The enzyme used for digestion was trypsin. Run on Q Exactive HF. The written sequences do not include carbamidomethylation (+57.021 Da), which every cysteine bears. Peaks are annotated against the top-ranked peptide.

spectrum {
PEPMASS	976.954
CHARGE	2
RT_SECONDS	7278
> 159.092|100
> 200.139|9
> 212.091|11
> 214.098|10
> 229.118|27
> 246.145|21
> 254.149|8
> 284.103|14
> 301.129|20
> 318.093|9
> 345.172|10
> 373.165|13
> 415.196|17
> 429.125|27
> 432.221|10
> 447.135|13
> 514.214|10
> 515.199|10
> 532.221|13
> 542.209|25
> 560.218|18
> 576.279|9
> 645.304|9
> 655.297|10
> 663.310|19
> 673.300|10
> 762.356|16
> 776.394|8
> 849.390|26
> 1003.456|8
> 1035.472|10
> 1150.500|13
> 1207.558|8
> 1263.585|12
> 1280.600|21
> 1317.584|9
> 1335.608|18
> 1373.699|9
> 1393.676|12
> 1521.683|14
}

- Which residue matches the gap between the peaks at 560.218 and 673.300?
  Subtraction gives 113.082, which matches the residue mass of leucine or isoleucine (L/I) (113.084).

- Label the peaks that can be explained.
  159.092 -> W immonium, 229.118 -> y2-NH3, 246.145 -> y2, 301.129 -> WN internal, 318.093 -> SDD internal, 345.172 -> WW-CO internal, 373.165 -> WW internal, 415.196 -> y3-NH3, 429.125 -> b4-H2O, 432.221 -> y3, 447.135 -> b4, 532.221 -> a5, 542.209 -> b5-H2O, 560.218 -> b5, 645.304 -> a6, 655.297 -> b6-H2O, 673.300 -> b6, 1003.456 -> b9, 1207.558 -> b11, 1263.585 -> y10-NH3, 1280.600 -> y10, 1317.584 -> b12-H2O, 1335.608 -> b12, 1393.676 -> y11, 1521.683 -> b13

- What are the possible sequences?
  ESDDLLSKDGFQWWNI
Posterior probability: 99%
Close rivals: none